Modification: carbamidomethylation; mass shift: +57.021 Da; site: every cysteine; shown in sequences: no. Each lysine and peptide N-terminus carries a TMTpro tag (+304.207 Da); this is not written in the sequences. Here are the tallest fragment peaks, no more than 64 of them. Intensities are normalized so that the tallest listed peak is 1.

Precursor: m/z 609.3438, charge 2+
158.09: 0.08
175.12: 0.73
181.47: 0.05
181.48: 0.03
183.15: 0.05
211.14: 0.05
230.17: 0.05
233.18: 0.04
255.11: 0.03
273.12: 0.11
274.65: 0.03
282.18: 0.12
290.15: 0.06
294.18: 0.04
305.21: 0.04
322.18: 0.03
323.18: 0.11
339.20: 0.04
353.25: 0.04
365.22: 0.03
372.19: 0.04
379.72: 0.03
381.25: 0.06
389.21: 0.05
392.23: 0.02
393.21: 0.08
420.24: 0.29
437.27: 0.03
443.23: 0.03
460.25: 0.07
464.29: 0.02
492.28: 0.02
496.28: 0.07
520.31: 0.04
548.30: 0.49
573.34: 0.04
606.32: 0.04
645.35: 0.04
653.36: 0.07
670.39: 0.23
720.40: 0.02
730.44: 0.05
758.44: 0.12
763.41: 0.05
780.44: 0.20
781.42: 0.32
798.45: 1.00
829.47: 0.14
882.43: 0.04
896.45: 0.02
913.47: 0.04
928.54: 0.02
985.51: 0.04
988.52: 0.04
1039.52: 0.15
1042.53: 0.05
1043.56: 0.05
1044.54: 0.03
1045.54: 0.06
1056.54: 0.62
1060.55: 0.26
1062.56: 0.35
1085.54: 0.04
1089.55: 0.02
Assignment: DQPLAVDR, 0.99
PTMs: only the fixed ones; Elemental formula: C46[13C]7H89N13[15N]2O17; Error: -0.5 ppm; Matched intensity: 65%; Bond coverage: 7 of 7; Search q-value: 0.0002; Measured neutral mass: 1216.673 Da; Stretches of unproven order: none
Annotation:
158.09: 0.08 "y1-NH3"
175.12: 0.73 "y1"
181.47: 0.05 "?"
181.48: 0.03 "?"
183.15: 0.05 "internal PL-CO"
211.14: 0.05 "internal PL"
230.17: 0.05 "?"
233.18: 0.04 "?"
255.11: 0.03 "?"
273.12: 0.11 "y2-NH3"
274.65: 0.03 "?"
282.18: 0.12 "internal PLA"
290.15: 0.06 "y2"
294.18: 0.04 "?"
305.21: 0.04 "cleaved tag"
322.18: 0.03 "?"
323.18: 0.11 "?"
339.20: 0.04 "internal QPL"
353.25: 0.04 "?"
365.22: 0.03 "?"
372.19: 0.04 "y3-NH3"
379.72: 0.03 "?"
381.25: 0.06 "internal PLAV"
389.21: 0.05 "y3"
392.23: 0.02 "?"
393.21: 0.08 "?"
420.24: 0.29 "b1"
437.27: 0.03 "?"
443.23: 0.03 "y4-NH3"
460.25: 0.07 "y4"
464.29: 0.02 "?"
492.28: 0.02 "?"
496.28: 0.07 "internal PLAVD"
520.31: 0.04 "a2"
548.30: 0.49 "b2"
573.34: 0.04 "y5"
606.32: 0.04 "?"
645.35: 0.04 "b3"
653.36: 0.07 "y6-NH3"
670.39: 0.23 "y6"
720.40: 0.02 "?"
730.44: 0.05 "a4"
758.44: 0.12 "b4"
763.41: 0.05 "?"
780.44: 0.20 "y7-H2O"
781.42: 0.32 "y7-NH3"
798.45: 1.00 "y7"
829.47: 0.14 "b5"
882.43: 0.04 "?"
896.45: 0.02 "?"
913.47: 0.04 "?"
928.54: 0.02 "b6"
985.51: 0.04 "?"
988.52: 0.04 "?"
1039.52: 0.15 "?"
1042.53: 0.05 "?"
1043.56: 0.05 "b7"
1044.54: 0.03 "?"
1045.54: 0.06 "?"
1056.54: 0.62 "?"
1060.55: 0.26 "?"
1062.56: 0.35 "?"
1085.54: 0.04 "?"
1089.55: 0.02 "?"

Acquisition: The study covers Homo sapiens and Mus musculus. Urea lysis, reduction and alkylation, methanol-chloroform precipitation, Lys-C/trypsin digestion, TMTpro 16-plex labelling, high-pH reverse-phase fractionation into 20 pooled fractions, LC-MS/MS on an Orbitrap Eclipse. Protease used: trypsin. Note that the data were acquired on Orbitrap Eclipse with HCD fragmentation.